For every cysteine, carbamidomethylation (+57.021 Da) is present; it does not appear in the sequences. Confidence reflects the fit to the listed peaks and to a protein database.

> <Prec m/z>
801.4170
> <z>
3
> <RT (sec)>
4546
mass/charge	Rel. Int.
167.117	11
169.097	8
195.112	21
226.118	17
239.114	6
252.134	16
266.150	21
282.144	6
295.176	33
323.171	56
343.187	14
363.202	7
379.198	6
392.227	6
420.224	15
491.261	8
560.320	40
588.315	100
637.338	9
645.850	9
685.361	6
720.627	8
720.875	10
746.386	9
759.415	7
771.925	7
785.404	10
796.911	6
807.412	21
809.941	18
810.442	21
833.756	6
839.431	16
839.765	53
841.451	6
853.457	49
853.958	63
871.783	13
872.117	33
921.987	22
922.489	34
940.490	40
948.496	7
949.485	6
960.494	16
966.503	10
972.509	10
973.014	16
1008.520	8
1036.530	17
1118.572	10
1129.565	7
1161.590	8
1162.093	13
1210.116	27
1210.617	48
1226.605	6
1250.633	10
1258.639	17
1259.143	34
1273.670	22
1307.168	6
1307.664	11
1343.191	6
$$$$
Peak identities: none
Potential peptides: no peptide assigned
Precursor neutral mass: 2401.229 Da

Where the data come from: The biological material was derived from Mus musculus. Mice were injected in the cortex or striatum with mouse alpha-synuclein preformed fibrils (PFFs) or monomeric alpha-synuclein as control to model early synucleinopathy. Phosphoproteomics of sensorimotor cortex homogenates 3 months post-injection compares PFF- versus monomer-injected animals for each injection site. Experimental condition: strain: C57; material: sensorimotor cortex homogenate; treatment: monomeric alpha-synuclein (control); time: 3 months post-injection; extract: phosphopeptide enrichment (PolyMAC). The digestion used trypsin. The spectra come from Orbitrap Fusion Lumos, and fragmentation was by HCD.